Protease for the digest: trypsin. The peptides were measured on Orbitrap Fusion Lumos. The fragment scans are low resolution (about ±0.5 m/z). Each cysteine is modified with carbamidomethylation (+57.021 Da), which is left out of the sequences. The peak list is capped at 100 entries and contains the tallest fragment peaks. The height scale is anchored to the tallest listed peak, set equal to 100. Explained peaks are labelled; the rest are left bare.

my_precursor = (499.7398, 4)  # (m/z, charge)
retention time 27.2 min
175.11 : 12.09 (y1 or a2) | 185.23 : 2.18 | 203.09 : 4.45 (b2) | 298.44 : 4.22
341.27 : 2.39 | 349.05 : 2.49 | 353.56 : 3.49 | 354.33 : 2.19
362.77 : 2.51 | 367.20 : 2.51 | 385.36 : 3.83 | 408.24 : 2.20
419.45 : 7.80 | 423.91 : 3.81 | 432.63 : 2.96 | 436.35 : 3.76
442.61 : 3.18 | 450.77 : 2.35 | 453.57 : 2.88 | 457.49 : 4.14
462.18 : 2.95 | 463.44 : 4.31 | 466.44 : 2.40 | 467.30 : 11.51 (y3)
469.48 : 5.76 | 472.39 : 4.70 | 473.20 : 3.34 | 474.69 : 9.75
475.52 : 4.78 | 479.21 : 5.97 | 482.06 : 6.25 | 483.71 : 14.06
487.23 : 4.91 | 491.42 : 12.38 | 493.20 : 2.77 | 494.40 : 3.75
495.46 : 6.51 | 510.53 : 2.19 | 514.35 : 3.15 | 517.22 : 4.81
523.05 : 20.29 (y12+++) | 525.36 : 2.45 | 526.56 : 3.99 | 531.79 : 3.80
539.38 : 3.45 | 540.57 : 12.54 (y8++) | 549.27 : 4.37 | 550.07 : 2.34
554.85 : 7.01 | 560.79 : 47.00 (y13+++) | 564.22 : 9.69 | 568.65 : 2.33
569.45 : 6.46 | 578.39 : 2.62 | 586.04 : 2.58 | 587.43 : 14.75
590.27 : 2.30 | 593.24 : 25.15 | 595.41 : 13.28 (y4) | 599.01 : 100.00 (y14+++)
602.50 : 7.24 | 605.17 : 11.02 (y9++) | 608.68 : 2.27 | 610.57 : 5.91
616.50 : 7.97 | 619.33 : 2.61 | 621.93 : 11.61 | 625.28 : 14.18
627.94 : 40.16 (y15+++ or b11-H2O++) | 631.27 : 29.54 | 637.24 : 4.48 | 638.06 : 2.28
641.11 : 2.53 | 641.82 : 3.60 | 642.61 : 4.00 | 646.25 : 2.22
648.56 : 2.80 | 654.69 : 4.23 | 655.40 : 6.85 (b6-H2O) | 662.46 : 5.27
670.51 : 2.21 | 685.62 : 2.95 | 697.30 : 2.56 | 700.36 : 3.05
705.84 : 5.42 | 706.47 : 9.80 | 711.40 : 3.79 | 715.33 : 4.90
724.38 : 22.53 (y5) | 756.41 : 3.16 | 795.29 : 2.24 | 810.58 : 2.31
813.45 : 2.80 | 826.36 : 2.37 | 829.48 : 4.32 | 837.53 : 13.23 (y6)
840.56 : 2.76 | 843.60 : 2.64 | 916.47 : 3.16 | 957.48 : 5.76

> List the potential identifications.
DSNLRSDENQLEKYER 0.99

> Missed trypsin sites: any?
Yes; the enzyme missed 2, after R5 and K13.

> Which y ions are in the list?
y3, y4, y5, y6, y8, y9, y12, y13 and y14.

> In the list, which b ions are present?
b2.

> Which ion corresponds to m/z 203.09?
The ion b2 gives the peak at m/z 203.09; it corresponds to the first 2 residues (DS), charge 1+.